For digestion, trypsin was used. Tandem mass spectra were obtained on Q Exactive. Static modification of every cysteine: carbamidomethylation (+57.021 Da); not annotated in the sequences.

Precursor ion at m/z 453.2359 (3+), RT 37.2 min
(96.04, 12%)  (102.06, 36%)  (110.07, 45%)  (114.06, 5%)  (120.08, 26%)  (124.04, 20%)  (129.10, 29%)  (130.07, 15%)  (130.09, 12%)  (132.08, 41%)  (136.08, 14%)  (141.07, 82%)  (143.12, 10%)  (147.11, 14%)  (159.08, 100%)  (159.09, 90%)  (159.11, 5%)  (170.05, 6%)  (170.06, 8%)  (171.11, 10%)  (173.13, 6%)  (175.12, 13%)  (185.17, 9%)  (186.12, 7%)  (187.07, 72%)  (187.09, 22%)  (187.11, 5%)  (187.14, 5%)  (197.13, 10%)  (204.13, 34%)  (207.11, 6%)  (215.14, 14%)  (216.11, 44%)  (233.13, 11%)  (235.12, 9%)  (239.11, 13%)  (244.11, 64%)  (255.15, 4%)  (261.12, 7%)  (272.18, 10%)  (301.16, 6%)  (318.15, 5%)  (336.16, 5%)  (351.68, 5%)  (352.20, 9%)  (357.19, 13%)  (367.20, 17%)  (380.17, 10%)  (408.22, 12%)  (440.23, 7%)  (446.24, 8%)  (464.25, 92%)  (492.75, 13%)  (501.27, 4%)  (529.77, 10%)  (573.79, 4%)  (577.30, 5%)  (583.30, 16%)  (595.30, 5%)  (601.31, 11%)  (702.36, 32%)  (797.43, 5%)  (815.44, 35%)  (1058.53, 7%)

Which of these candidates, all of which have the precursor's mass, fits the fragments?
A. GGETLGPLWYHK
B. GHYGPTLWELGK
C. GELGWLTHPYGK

GELGWLTHPYGK, option C.

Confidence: confident
Matched peaks:
mz,ion
102.06,imm. E
110.07,imm. H
129.10,y1-H2O
130.09,y1-NH3
136.08,imm. Y
143.12,int LG-CO
147.11,y1
159.08,a2
159.09,imm. W
171.11,int LG
186.12,y2-H2O
187.07,b2
187.11,y2-NH3
187.14,int LT-CO
197.13,int LT-H2O
204.13,y2
215.14,int LT
216.11,int GW-CO
233.13,int PY-CO
235.12,int HP
239.11,int TH
244.11,int GW
261.12,int PY
301.16,y5++
318.15,int PYG
351.68,y6++
352.20,int LTH
357.19,int LGW
367.20,y3
408.22,y7++
446.24,y4-H2O
464.25,y4
492.75,y8-NH3++
501.27,y8++
529.77,y9++
601.31,y5
702.36,y6
797.43,y7-H2O
815.44,y7